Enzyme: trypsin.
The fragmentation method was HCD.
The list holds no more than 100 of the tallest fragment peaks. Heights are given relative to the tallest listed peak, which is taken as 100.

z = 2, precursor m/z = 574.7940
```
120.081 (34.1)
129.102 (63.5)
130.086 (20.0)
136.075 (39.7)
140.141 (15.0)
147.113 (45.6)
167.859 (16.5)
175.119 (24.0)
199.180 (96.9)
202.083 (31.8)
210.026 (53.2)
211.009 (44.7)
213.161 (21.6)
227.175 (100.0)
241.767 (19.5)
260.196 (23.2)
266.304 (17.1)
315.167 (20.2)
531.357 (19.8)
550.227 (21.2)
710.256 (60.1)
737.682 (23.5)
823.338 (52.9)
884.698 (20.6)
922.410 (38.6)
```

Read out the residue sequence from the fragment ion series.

The precursor has m/z 574.7940 and charge 2+, which gives a neutral mass of 1147.573 Da.

y ladder as read from the C-terminus, with water plus a proton (19.018) as the base:
y1 147.113: +128.095 = K
y 550.227: +403.114 = a gap, not read here
y 710.256: +160.029 = C(+57.02)
y 823.338: +113.082 = L/I
y 922.410: +99.072 = V
Subtract the last y ion from the whole peptide (MH+): 226.17 = tentatively L/I + L/I

Result: <226.17>VLC(cam)<403.114>K, incomplete where a mass is shown. Mass does not tell L from I, so L stands for either.

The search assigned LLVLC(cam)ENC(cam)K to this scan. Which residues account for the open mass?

LL accounts for the 226.17 gap (calc. 226.168).
ENC(cam) accounts for the 403.114 gap (calc. 403.116).
Whole peptide: calculated 1147.573 Da, measured 1147.573.

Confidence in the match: 99%
Peaks accounted for: 147.11: y1 | 550.23: y4 | 710.26: y5 | 823.34: y6 | 922.41: y7 | 227.18: b2 | 129.10: y1-H2O | 130.09: y1-NH3 | 199.18: a2 | 213.16: int(LV)